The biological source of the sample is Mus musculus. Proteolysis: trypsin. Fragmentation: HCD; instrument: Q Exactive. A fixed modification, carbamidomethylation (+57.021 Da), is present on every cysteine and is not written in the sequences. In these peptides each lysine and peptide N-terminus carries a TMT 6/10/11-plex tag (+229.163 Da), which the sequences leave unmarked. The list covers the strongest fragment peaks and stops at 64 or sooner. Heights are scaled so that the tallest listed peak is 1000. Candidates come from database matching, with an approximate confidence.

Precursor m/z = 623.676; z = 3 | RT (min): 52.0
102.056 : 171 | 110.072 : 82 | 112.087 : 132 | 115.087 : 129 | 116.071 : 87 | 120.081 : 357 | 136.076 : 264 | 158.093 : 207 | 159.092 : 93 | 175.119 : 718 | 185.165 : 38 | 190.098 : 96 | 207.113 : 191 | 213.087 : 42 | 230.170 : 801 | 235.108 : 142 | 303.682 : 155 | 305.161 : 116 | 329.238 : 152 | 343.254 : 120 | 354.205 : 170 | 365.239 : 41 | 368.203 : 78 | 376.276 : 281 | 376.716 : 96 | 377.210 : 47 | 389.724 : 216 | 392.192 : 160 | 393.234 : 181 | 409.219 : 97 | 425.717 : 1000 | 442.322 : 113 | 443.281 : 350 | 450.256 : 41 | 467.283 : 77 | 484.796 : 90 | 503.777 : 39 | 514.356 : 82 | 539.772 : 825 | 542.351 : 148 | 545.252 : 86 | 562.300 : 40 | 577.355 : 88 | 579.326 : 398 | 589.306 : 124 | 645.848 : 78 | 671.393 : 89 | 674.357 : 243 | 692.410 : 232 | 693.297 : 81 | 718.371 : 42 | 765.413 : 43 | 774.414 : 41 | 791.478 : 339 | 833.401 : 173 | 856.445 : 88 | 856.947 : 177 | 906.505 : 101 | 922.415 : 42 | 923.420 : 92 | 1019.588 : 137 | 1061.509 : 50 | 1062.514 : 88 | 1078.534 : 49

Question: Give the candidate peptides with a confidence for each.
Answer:
1) YGREDLDVLGLSFR	99%

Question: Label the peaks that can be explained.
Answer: y1 (175.12) | y3 (409.22) | y5 (579.33) | y6 (692.41) | y7 (791.48) | y8 (906.51) | y9 (1019.59) | b1 (393.23) | b2 (450.26) | b3^2 (303.68) | b4^2 (368.20) | b5^2 (425.72) | b7 (1078.53) | b7^2 (539.77) | b8^2 (589.31) | b9^2 (645.85) | b10^2 (674.36) | b12^2 (774.41) | y1-NH3 (158.09) | y2-NH3 (305.16) | y3-NH3 (392.19) | y5-NH3 (562.30) | b4-NH3 (718.37) | b5-NH3 (833.40) | b7-NH3 (1061.51) | b12-H2O^2 (765.41) | a1 (365.24) | internal SF-CO (207.11) | internal SF (235.11) | imm. E (102.06) | imm. R-NH3 (112.09) | imm. F (120.08) | imm. Y (136.08) | tag ion (230.17)

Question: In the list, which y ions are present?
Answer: y1, y3, y5, y6, y7, y8 and y9.

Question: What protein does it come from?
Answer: Beta-arrestin-2 (Arrb2, Q91YI4), residues 64 to 77.